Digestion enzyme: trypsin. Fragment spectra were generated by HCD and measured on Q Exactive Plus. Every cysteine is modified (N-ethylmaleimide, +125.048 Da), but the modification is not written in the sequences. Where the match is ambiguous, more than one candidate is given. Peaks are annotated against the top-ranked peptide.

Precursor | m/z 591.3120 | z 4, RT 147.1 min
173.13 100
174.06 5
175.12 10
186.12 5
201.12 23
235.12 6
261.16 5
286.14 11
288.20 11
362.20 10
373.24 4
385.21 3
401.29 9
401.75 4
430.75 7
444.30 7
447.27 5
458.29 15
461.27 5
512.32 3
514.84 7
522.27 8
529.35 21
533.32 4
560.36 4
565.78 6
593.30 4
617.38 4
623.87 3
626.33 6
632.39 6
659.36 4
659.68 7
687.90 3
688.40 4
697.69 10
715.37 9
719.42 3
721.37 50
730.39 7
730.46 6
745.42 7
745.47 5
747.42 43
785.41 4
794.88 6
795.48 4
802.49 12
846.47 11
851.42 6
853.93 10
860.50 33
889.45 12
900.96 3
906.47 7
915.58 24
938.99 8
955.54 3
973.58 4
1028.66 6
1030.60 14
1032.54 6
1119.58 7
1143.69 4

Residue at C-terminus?
Lysine (K).

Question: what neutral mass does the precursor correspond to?
That works out to 2361.219 Da: (m/z − 1.00728) × 4.

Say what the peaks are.
a2+ = 173.13; y20+++ = 721.37; b2+ = 201.12; y16++ = 889.45; int ADV = 286.14; y8+ = 846.47; y3+ = 362.20; y15++ = 853.93; y19+++ = 697.69; y17++ = 938.99; y10+ = 1119.58; y7+ = 745.42; y9+ = 1032.54; y17+++ = 626.33; y4+ = 461.27; y2+ = 261.16; y16+++ = 593.30; y6+ = 688.40; y14++ = 785.41; int ADVV = 385.21

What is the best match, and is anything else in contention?
SLADVVAHEIAHSWTGNLVTNK (prob. 99%)